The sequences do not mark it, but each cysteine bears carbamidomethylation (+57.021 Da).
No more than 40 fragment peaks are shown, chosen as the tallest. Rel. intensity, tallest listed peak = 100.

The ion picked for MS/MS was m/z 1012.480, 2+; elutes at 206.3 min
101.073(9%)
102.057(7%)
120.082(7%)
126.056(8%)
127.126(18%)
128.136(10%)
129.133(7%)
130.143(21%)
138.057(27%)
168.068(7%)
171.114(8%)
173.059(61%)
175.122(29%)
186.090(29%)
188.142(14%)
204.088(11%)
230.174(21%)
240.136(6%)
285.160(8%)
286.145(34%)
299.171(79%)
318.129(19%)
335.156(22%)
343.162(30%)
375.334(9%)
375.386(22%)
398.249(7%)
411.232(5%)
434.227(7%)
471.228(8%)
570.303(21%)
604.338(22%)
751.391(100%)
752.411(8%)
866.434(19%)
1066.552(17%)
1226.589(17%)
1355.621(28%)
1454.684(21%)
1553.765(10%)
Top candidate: [Carbamyl]-ELGQVVECSLDFGLVCR
Confidence: 99%
PTMs: carbamylation on the N-terminus
Monoisotopic mass: 2022.9503 Da
Explained intensity: 66%
Source protein: Mucin-5B (MUC5B, Q9HC84)
Taxon: Homo sapiens
Measured neutral mass: 2022.945 Da
Order not fixed by the main ion series: S9-L10, G13-L14
Explained peaks:
101.073(9%) (imm. Q)
102.057(7%) (imm. E)
120.082(7%) (imm. F)
126.056(8%) (?)
127.126(18%) (?)
128.136(10%) (?)
129.133(7%) (?)
130.143(21%) (?)
138.057(27%) (?)
168.068(7%) (?)
171.114(8%) (int LG)
173.059(61%) (b1)
175.122(29%) (y1)
186.090(29%) (int GQ)
188.142(14%) (?)
204.088(11%) (?)
230.174(21%) (?)
240.136(6%) (?)
285.160(8%) (int GQV)
286.145(34%) (b2)
299.171(79%) (?)
318.129(19%) (y2-NH3)
335.156(22%) (y2)
343.162(30%) (b3)
375.334(9%) (?)
375.386(22%) (?)
398.249(7%) (int LGQV)
411.232(5%) (?)
434.227(7%) (y3)
471.228(8%) (b4)
570.303(21%) (b5)
604.338(22%) (y5)
751.391(100%) (y6)
752.411(8%) (?)
866.434(19%) (y7)
1066.552(17%) (y9)
1226.589(17%) (y10)
1355.621(28%) (y11)
1454.684(21%) (y12)
1553.765(10%) (y13)

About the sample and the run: The sample derives from Homo sapiens. A parallel-group case-control clinical study asked how the transitions from chronic cigarette smoke exposure to early COPD are reflected in the induced sputum proteome. Age- and gender-matched current healthy smokers, current-smoker COPD patients, former smokers and never smokers were sampled. Cell-free sputum supernatants were quantified by isobaric (TMT) labelling, with matched sets multiplexed per run and acquired in two modes. Induced sputum cell-free supernatant, tryptic digest, TMT isobaric labelling of matched samples per set, LC-MS/MS on Q Exactive with fast and sensitive acquisition methods. Experimental condition: material: induced sputum supernatant. Protease for the digest: trypsin. Method used for fragmentation: HCD.